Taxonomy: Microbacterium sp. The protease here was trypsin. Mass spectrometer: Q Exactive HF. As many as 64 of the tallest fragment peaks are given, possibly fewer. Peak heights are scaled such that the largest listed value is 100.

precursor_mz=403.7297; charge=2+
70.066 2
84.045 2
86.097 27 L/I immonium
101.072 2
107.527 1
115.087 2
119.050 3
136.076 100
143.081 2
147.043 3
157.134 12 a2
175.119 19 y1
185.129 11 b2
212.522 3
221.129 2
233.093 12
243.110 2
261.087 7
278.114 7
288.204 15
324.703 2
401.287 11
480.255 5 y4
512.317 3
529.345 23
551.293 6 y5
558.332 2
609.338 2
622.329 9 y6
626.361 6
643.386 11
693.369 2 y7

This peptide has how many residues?
The peptide has 8 residues.

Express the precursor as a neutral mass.
Neutral mass = 2 × (m/z − 1.00728) = 805.445 Da.

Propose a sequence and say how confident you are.
LAAAGFTR
Est. probability: 99%
Close rivals: nothing close

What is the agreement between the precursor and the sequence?
By calculation the m/z is 403.7296, which means an error of +0.3 ppm.

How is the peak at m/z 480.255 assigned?
m/z 480.255 is y4: the last 4 residues (GFTR), charge 1+.

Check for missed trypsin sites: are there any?
Count: 0.